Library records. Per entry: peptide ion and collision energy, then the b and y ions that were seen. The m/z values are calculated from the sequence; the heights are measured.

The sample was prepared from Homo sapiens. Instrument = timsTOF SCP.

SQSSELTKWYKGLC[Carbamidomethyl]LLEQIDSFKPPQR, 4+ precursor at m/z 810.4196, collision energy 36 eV
216.0979;0.38[b2] 303.1299;0.08[b3] 313.1927;0.63[y5²⁺] 390.1619;0.45[b4] 400.2303;0.73[y3] 430.2429;0.51[y7²⁺] 431.2193;0.36[b8²⁺] 487.7563;0.53[y8²⁺] 497.2831;1.00[y4] 519.2045;0.39[b5]
544.2984;0.53[y9²⁺] 608.3276;0.15[y10²⁺] 625.3780;0.48[y5] 632.2886;0.61[b6] 669.8381;0.40[b11²⁺] 672.8489;0.13[y11²⁺] 729.3910;0.29[y12²⁺] 733.3363;0.31[b7] 754.8908;0.40[b13²⁺] 772.4464;0.32[y6]
785.9330;0.29[y13²⁺] 859.4785;0.35[y7] 861.4312;0.51[b8] 865.9484;0.30[y14²⁺] 922.4904;0.32[y15²⁺] 947.9902;0.26[b16²⁺] 951.0011;0.37[y16²⁺] 974.5054;0.32[y8] 1047.5105;0.52[b9] 1087.5895;0.29[y9]
1190.5963;0.09[b20²⁺] 1215.6481;0.17[y10] 1253.6674;0.18[y20²⁺]

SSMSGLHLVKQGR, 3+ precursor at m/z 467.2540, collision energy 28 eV
419.2563;0.69[y7²⁺] 475.7983;0.41[y8²⁺] 488.2939;0.49[y4] 504.3091;0.42[y9²⁺] 547.8251;1.00[y10²⁺] 587.3624;0.86[y5] 613.3453;0.36[y11²⁺] 656.8613;0.74[y12²⁺] 700.4464;0.05[y6] 837.5054;0.28[y7]
950.5894;0.20[y8] 1007.6109;0.42[y9] 1094.6429;0.18[y10]

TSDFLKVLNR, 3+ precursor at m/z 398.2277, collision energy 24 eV
289.1619;0.43[y2] 402.2459;0.66[y3] 445.2845;0.94[y7²⁺] 501.3144;0.79[y4] 546.3140;1.00[y9²⁺] 629.4093;0.61[y5] 742.4934;0.56[y6]

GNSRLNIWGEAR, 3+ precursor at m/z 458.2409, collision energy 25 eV
246.1561;1.00[y2] 375.1987;0.57[y3] 415.2048;0.59[b4] 432.2201;0.24[y4] 618.2994;0.30[y5] 642.3318;0.47[b6] 755.4158;0.17[b7] 941.4952;0.20[b8]

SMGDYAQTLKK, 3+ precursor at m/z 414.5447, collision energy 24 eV
275.2078;0.71[y2] 388.2918;0.66[y3] 391.1282;0.52[b4] 483.7664;0.72[y8²⁺] 489.3395;0.52[y4] 512.2771;1.00[y9²⁺] 577.7974;0.29[y10²⁺] 617.3981;0.60[y5] 688.4352;0.26[y6] 851.4985;0.44[y7]
1023.5469;0.24[y9]

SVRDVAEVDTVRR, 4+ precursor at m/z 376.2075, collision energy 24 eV
266.1717;0.36[y4²⁺] 279.1557;0.22[b5²⁺] 323.6852;0.22[y5²⁺] 343.2088;0.33[b3] 373.2194;0.64[y6²⁺] 428.7298;0.54[b8²⁺] 430.2885;0.41[y3] 437.7407;0.30[y7²⁺] 458.2358;0.28[b4] 473.2592;1.00[y8²⁺]
531.3362;0.30[y4] 557.3042;0.29[b5] 580.3069;0.11[y10²⁺] 628.3413;0.26[b6] 646.3631;0.25[y5] 664.3519;0.33[b12²⁺] 757.3839;0.25[b7] 856.4523;0.20[b8]

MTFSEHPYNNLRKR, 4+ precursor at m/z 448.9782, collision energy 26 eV
482.2778;0.60[y7²⁺] 497.2104;1.00[b8²⁺] 530.8041;0.79[y8²⁺] 572.3991;0.21[y4] 599.3336;0.42[y9²⁺] 663.8549;0.54[y10²⁺] 686.4420;0.09[y5] 707.3709;0.87[y11²⁺] 963.5483;0.65[y7]

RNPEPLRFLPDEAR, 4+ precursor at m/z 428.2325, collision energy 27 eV
246.1561;0.69[y2] 271.1513;0.51[b2] 375.1987;0.40[y3] 432.2459;0.62[b7²⁺] 490.2256;0.38[y4] 497.2467;0.24[b4] 505.7802;0.58[b8²⁺] 562.3222;0.70[b9²⁺] 587.2784;0.33[y5] 594.2994;0.63[b5]
607.3380;0.79[y10²⁺] 668.3621;1.00[b11²⁺] 847.4308;0.34[y7]

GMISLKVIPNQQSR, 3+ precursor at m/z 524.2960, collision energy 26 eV
262.1510;0.69[y2] 302.1533;0.13[b3] 315.6858;0.57[b6²⁺] 365.1855;0.97[y6²⁺] 389.1853;0.93[b4] 390.2096;0.94[y3] 502.2694;0.28[b5] 518.2681;1.00[y4] 535.3093;0.67[y9²⁺] 591.8513;0.57[y10²⁺]
630.3643;0.33[b6] 632.3110;0.48[y5] 635.3673;0.99[y11²⁺] 655.3685;0.72[b12²⁺] 691.9094;0.93[y12²⁺] 729.3638;0.85[y6] 729.4327;0.53[b7] 842.4479;0.39[y7] 842.5168;0.11[b8] 941.5163;0.27[y8]

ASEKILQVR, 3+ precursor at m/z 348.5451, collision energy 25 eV
258.1686;0.95[y4²⁺] 402.2459;0.53[y3] 515.3300;0.56[y4] 628.4141;1.00[y5] 756.5090;0.64[y6]